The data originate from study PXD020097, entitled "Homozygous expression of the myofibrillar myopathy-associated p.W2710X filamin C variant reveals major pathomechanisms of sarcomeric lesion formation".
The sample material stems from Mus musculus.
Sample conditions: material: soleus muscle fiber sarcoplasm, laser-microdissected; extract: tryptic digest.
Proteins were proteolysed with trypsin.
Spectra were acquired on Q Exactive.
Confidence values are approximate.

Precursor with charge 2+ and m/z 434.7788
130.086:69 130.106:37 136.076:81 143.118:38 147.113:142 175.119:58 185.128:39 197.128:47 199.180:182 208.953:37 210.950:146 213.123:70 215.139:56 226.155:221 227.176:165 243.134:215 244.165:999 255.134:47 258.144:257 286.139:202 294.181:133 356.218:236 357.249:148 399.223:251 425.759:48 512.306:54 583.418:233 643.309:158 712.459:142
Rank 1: (cam)-VELLLPK
How sure: 0.45
Other candidates: (cam)-VEILIPK (0.45)
Measured neutral mass: 867.543 Da
Assigned peaks for the leading candidate: y1 +K at 147.11, y2 +P at 244.17, y3 +L at 357.25, y5 +LL at 583.42, y6 +E at 712.46, b2 +(cam)-VE at 286.14, b3 +L at 399.22, b4 +L at 512.31, y1-NH3 at 130.09, y2-H2O at 226.16, a2 at 258.14, int(LL-CO) at 199.18, int(EL-CO) at 215.14, int(LL) at 227.18, int(EL) at 243.13, int(ELL) at 356.22